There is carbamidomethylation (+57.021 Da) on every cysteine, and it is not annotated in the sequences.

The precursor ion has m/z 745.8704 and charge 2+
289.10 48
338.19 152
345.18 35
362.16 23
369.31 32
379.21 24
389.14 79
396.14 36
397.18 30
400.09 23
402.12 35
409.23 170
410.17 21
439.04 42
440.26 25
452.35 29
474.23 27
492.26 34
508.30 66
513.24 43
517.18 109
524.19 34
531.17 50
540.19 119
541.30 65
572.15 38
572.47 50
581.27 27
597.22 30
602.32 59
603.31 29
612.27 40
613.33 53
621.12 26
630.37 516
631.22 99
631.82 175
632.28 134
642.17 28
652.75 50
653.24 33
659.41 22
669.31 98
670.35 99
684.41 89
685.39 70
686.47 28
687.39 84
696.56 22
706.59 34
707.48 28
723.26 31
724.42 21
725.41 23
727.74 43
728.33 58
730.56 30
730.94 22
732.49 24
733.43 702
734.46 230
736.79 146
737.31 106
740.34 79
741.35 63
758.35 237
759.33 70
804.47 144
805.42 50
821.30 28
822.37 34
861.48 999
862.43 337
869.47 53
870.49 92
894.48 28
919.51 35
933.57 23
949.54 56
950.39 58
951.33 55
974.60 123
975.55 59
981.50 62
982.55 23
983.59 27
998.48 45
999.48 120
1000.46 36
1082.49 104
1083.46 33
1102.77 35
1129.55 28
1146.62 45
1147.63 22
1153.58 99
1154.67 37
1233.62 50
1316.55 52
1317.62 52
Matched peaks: 861.48 [y8]; 733.43 [y6]; 630.37 [b5]; 862.43 [y8 13C]; 758.35 [b7]; 734.46 [y6 13C]; 631.82 [y11++]; 409.23 [y3]; 338.19 [y2]; 736.79 [p-H2O++]; 804.47 [y7]; 974.60 [y9]; 517.18 [b4]; 1082.49 [b10]; 1153.58 [b11]; 670.35 [b6-NH3]; 631.22 [b5 13C]; 669.31 [b6-H2O]; 687.39 [b6]; 389.14 [b3]; 740.34 [b7-H2O]; 759.33 [b7 13C]; 508.30 [y4]; 602.32 [a5]; 975.55 [y9 13C]; 613.33 [b5-NH3]; 1317.62 [b12 13C]; 1316.55 [b12]; 805.42 [y7 13C]; 612.27 [b5-H2O]; 1154.67 [b11 13C]; 1083.46 [b10 13C]; 983.59 [b9]; 410.17 [y3 13C]
Peptide matches:
1) VECQIGAPQVAYR: 99%
Modifications: only the fixed ones | Formula: C64H103N19O20S | Matched intensity: 66% | Bonds covered: 10 of 12 | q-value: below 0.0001 | Organism: Prymnesium parvum

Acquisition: The sample comes from Prymnesium parvum. Sample conditions: strain: 12B1; material: lyophilized cell pellet; extract: tryptic peptides (urea/SDS lysate). Digestion of the proteins employed trypsin. How were the spectra acquired? On Orbitrap Fusion, using CID. Fragment m/z values are accurate only to about 0.5.